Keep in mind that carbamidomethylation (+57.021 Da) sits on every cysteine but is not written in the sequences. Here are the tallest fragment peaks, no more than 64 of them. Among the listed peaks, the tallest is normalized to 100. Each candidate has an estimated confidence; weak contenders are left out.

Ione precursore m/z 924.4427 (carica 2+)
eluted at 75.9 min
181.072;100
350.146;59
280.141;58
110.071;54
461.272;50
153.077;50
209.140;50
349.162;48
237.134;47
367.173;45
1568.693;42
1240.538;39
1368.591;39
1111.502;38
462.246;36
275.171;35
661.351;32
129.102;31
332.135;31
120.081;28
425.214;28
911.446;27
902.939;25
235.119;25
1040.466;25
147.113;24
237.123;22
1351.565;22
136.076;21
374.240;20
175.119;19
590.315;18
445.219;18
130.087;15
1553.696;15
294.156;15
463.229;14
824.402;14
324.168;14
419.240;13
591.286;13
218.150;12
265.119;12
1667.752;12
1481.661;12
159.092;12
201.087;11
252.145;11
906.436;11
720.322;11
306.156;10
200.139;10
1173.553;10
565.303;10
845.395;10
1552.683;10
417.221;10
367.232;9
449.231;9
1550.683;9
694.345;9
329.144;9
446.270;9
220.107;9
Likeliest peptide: (carb)-HVSIQEAESYAESVGAK
Certainty: confident
Alternatives: none in contention
Modifications: carbamylation on the N-terminus | Molecular formula: C78H122N22O30 | Explained intensity: 47% | Cleavages seen: 11 of 16 | Observed mass: 1846.871 Da
Matched peaks:
110.071 → imm H
129.102 → y1-H2O
130.087 → y1-NH3
136.076 → imm Y
147.113 → y1
153.077 → a1
181.072 → b1
200.139 → y2-H2O
201.087 → int. EA
218.150 → y2
252.145 → a2
275.171 → y3
280.141 → b2
329.144 → int. QEA
349.162 → b3-H2O
367.173 → b3
374.240 → y4
461.272 → y5
462.246 → b4-H2O
590.315 → y6
591.286 → b5-NH3
661.351 → y7
911.446 → y9

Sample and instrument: In terms of species, the sample is from Homo sapiens. Recorded for this sample: clinical group: histologically normal; time: fetal; material: placenta; extract: basic reversed-phase peptide fractionation; method: basic reversed-phase fractionation, LTQ Orbitrap Elite; fraction: 18. Digested with trypsin. Fragmentation was carried out by HCD.